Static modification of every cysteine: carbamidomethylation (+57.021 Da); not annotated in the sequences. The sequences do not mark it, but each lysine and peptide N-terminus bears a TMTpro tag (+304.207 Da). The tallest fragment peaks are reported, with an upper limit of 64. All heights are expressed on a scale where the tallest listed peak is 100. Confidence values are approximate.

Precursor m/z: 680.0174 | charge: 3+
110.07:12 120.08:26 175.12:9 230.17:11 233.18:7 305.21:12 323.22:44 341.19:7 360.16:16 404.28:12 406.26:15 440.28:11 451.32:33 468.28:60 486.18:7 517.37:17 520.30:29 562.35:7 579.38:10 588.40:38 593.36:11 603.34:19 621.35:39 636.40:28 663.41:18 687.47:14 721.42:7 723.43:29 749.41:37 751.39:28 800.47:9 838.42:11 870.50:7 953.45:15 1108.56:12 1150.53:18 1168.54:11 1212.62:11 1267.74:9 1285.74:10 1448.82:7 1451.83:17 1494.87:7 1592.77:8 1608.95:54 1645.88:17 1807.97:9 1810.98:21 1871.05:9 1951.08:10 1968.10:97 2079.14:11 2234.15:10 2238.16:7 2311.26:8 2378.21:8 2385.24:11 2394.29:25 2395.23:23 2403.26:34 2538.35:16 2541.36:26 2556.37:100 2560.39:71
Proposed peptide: YPGESDQSFSGQK
Estimated probability: 0.99
Next best: nothing close
Modified residues: only the fixed ones
Chemical formula: C77[13C]14H138N18[15N]4O30
Explained intensity: 23%
Cleavages seen: 9 of 12
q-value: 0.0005
Protein match: RING-type E3 ubiquitin transferase (Dzip3, D4A1V8)
Residues: 301-313
Residues the ladder does not order: P2-E4, Q7-S8
Fragment annotation:
- 120.08: imm(F)
- 305.21: cleaved tag
- 440.28: a1
- 451.32: y1
- 468.28: b1
- 486.18: internal PGESD
- 562.35: y2-NH3
- 579.38: y2
- 636.40: y3
- 723.43: y4
- 751.39: b4
- 838.42: b5
- 870.50: y5
- 953.45: b6
- 1150.53: b8-H2O
- 1168.54: b8

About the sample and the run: Sample source (organism): Rattus norvegicus. Sample details: material: hippocampus; time: aged (70 weeks old at start); tmt mix: ethanol gavage and water gavage rats; fraction: 21. Peptides were generated by digestion with trypsin. MS instrument: Q Exactive HF.